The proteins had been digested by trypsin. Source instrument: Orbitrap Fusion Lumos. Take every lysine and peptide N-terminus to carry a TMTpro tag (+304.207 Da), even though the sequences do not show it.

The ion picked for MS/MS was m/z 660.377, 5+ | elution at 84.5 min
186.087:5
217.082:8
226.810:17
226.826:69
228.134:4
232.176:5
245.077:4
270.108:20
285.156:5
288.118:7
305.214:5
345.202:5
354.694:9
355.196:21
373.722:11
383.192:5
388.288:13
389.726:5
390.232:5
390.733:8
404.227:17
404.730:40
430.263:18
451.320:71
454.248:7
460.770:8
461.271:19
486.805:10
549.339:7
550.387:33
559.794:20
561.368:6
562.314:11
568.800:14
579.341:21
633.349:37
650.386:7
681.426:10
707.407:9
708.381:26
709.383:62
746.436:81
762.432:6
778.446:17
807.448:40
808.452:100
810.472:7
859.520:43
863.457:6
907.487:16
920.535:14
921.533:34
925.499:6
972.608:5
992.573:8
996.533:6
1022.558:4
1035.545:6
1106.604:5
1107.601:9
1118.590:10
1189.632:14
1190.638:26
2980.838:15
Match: AEGALLINAVGVDDVKQADEMVK
Confidence: very strong, 99%
Modified residues: only the fixed ones
Elemental formula: C126[13C]21H248N30[15N]6O45S
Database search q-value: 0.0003
Observed mass: 3296.849 Da
Peak identities:
186.087:5 none
217.082:8 none
226.810:17 none
226.826:69 none
228.134:4 internal AVG
232.176:5 none
245.077:4 none
270.108:20 none
285.156:5 internal NAV
288.118:7 none
305.214:5 cleaved tag
345.202:5 none
354.694:9 none
355.196:21 none
373.722:11 none
383.192:5 none
388.288:13 none
389.726:5 none
390.232:5 none
390.733:8 none
404.227:17 none
404.730:40 none
430.263:18 none
451.320:71 y1
454.248:7 y5-H2O^2
460.770:8 none
461.271:19 none
486.805:10 none
549.339:7 none
550.387:33 y2
559.794:20 none
561.368:6 none
562.314:11 b3
568.800:14 none
579.341:21 none
633.349:37 b4
650.386:7 none
681.426:10 y3
707.407:9 none
708.381:26 none
709.383:62 none
746.436:81 b5
762.432:6 internal DDVK
778.446:17 none
807.448:40 none
808.452:100 none
810.472:7 y4
859.520:43 b6
863.457:6 none
907.487:16 y5-H2O
920.535:14 none
921.533:34 none
925.499:6 y5
972.608:5 b7
992.573:8 none
996.533:6 y6
1022.558:4 none
1035.545:6 none
1106.604:5 y15^2
1107.601:9 none
1118.590:10 none
1189.632:14 none
1190.638:26 none
2980.838:15 none